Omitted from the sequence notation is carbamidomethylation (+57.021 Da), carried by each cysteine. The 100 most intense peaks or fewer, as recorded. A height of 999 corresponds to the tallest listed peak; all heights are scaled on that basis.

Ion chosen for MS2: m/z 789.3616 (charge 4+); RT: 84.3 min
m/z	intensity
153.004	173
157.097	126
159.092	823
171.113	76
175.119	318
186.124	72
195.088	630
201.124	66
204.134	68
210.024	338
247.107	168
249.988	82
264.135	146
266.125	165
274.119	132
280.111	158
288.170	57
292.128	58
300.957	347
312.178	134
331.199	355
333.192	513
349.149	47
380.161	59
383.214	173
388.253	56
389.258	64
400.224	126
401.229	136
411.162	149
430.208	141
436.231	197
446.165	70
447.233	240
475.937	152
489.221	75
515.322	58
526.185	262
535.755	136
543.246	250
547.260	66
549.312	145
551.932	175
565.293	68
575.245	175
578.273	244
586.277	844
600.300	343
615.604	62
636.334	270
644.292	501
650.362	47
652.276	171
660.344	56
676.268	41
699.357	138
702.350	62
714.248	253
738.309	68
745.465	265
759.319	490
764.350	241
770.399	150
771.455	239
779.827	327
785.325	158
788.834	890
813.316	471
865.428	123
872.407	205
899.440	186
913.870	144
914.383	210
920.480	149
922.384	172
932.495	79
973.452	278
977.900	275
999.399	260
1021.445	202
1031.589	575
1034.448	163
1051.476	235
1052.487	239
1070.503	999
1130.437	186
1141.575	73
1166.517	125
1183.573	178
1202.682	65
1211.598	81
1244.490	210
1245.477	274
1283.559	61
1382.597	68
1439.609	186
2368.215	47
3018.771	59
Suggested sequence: QYGKDYFCCWQGLHQIPTLDTCAHR
Posterior probability: 0.90
Alternative assignments: none
Precursor error: +5.2 ppm | Matched intensity: 31% | Bonds covered: 12 of 24 | Measured neutral mass: 3153.417 Da
Marked peaks: [(159.092, "imm W"), (175.119, "y1"), (264.135, "a2"), (274.119, "b2-18"), (292.128, "b2"), (312.178, "y2"), (349.149, "b3"), (380.161, "y6^2"), (383.214, "y3"), (436.231, "int(QGLH)"), (535.755, "y9^2"), (543.246, "y4"), (575.245, "b5-17"), (644.292, "y5"), (738.309, "b6-17"), (759.319, "y6"), (865.428, "y15-17^2"), (872.407, "y7"), (913.870, "b14-17^2"), (922.384, "b14^2"), (973.452, "y8"), (977.900, "b15-17^2"), (1034.448, "b16-17^2"), (1052.487, "y9-18"), (1070.503, "y9")]
Probably mixed in: HGTDDGMVWMNWK (2+), giving b2 195.088, y2 333.192, b4 411.162, y3 447.233, b5 526.185, y4 578.273, b7 714.248, y5 764.350, b8 813.316, b9 999.399, b10 1130.437, y9 1166.517, y12 1439.609

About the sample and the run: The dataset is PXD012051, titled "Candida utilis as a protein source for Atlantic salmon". This sample is of Salmo salar origin. Recorded for this sample: material: blood plasma. Digestion of the proteins employed trypsin. Data were collected on Q Exactive.